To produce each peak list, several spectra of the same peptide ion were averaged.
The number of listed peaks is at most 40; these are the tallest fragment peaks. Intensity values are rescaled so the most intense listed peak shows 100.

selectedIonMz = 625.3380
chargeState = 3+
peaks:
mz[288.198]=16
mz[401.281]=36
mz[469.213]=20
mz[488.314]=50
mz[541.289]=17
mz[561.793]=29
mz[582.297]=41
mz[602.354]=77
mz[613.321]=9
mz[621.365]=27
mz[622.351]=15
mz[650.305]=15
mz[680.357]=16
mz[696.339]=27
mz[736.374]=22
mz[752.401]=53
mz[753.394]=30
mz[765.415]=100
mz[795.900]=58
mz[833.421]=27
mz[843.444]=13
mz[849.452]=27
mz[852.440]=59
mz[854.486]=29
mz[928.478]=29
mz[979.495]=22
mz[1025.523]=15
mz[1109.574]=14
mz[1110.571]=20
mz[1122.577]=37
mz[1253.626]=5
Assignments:
765.415,y6
602.354,y5
852.440,y14++
795.900,y13++
752.401,b7
488.314,y4
1122.577,y9
401.281,y3
753.394,b7 13C
928.478,y7
561.793,y9++
849.452,b8
621.365,b6
469.213,int SIHM
288.198,y2
1025.523,y8
1109.574,b10
843.444,y14-H2O++
1253.626,y10
ID: GLLSIHMPPYYNSIIR (prob. 0.99)
Mods: none
Calculated monoisotopic mass: 1872.9920 Da
Share of listed intensity explained: 73%
Bonds covered: 11 of 15

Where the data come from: Species of origin: Zea mays. Peptides were fragmented with CID.